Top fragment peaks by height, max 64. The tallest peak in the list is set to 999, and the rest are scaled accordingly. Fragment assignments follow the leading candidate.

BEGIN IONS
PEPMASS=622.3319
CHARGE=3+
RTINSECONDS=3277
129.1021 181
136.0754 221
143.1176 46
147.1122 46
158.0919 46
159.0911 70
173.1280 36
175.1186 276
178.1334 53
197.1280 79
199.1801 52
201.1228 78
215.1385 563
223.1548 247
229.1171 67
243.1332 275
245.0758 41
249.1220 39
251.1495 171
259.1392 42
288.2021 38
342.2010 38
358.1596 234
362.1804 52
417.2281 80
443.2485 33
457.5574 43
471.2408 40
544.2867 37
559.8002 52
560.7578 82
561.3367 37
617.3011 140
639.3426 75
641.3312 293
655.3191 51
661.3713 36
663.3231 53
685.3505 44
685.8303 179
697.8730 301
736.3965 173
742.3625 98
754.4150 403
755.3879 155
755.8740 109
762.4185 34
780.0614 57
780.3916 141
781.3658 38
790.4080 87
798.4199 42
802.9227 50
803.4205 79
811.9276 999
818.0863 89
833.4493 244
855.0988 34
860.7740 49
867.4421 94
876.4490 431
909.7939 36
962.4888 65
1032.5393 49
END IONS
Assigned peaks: immonium Y = 136.08 | y1-NH3 = 158.09 | y1 = 175.12 | internal-DL-CO = 201.12 | a2 = 215.14 | internal-DL = 229.12 | b2 = 243.13 | internal-ED = 245.08 | y2-NH3 = 259.14 | internal-DLL = 342.20 | b3 = 358.16 | y7(2+) = 417.23 | b7-H2O(2+) = 443.25 | b4 = 471.24 | y9(2+) = 559.80 | y5 = 639.34 | y10(2+) = 641.33 | y11(2+) = 697.87 | y6 = 736.40 | y12(2+) = 754.42 | y13-H2O(2+) = 802.92 | y13-NH3(2+) = 803.42 | y13(2+) = 811.93 | y7 = 833.45 | y14-H2O(2+) = 867.44 | y14(2+) = 876.45 | y8 = 962.49 | b8 = 1032.54
Possible sequences:
1. LEDLLYREPPSYLTR [99%]
PTMs: none; Molecular formula: C85H133N21O26; Monoisotopic mass: 1863.9731 Da; Bonds covered: 11 of 14; Observed mass: 1863.974 Da

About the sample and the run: The sample material stems from Moorella thermoacetica ATCC 39073. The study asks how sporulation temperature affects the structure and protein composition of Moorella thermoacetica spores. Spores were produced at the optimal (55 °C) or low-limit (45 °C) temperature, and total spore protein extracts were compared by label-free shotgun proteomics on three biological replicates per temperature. Sample conditions: strain: ATCC 39073; material: spores; treatment: sporulation at 55 °C; medium: meat liver agar; extract: total spore protein extract. Proteins were proteolysed with trypsin. Precursors were fragmented using HCD; instrument: Exactive Plus.